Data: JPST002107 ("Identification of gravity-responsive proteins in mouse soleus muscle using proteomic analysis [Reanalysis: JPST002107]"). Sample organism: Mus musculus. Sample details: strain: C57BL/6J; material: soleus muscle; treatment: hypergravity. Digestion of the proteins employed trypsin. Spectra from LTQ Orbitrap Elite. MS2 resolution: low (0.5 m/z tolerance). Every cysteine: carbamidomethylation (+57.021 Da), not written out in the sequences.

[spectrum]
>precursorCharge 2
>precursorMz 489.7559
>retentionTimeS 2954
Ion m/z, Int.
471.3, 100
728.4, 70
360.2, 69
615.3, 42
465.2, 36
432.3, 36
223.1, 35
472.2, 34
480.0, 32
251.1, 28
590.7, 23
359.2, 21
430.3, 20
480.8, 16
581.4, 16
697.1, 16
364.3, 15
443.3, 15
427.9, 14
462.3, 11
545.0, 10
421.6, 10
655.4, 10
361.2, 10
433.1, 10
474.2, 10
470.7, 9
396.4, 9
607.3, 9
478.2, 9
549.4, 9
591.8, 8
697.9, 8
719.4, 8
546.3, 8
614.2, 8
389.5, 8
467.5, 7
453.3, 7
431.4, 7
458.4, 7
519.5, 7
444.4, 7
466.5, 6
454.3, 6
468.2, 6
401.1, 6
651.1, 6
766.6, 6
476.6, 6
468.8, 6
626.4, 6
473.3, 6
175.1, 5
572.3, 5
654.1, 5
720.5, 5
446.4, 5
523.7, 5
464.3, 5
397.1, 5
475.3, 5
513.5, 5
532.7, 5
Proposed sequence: SYLGQPWK
Estimated confidence: 98%
Modifications: none | Mass error: +0.2 ppm | Bonds covered: 3 of 7 | Source protein: Serine/threonine-protein kinase SBK2 (Sbk2, P0C5K1) | Protein's organism: Mus musculus
Peak identities: 223.1 a(2); 251.1 b(2); 364.3 b(3); 430.3 y(3); 431.4 y(3) isotope; 549.4 b(5); 615.3 y(5); 728.4 y(6)